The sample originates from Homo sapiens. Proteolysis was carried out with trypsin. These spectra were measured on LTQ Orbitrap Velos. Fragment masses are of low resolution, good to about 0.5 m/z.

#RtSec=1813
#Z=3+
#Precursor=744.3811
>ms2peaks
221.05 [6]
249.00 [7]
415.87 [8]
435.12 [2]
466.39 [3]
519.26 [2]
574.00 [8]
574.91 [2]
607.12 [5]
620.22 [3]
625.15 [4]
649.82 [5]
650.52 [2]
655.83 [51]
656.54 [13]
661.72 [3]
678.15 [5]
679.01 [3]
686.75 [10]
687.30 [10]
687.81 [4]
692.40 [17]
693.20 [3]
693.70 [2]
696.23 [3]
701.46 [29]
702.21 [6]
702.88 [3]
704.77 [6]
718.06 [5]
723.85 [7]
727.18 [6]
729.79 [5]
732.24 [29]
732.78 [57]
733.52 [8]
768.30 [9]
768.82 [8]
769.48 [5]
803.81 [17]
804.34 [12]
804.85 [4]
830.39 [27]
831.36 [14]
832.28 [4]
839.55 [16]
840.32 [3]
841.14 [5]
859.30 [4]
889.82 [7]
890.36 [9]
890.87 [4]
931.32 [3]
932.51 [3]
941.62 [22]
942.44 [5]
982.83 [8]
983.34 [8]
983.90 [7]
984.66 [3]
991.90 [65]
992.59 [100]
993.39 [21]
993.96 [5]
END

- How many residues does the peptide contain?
  Peptide length = 21 residues.

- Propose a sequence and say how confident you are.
  #1 TFTCTAAYPESKTPLTATLSK - 99%

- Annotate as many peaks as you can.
  a2 at 221.05, b2 at 249.00, b4-18 at 435.12, y5 at 519.26, y11^2 at 574.00, y6 at 620.22, b6 at 625.15, y19-18^3 at 655.83, y13^2 at 687.30, b13-18^2 at 692.40, b7 at 696.23, b13^2 at 701.46, y7 at 733.52, y14^2 at 768.30, y15^2 at 803.81, y8 at 830.39, y8 13C at 831.36, y16^2 at 839.55, b8 at 859.30, y17^2 at 890.36, y18^2 at 941.62, y19^2 at 991.90

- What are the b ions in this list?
  b2, b6, b7, b8 and b13.

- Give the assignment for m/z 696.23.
  m/z 696.23 is labelled b7, which refers to the first 7 residues (TFTCTAA), charge 1+.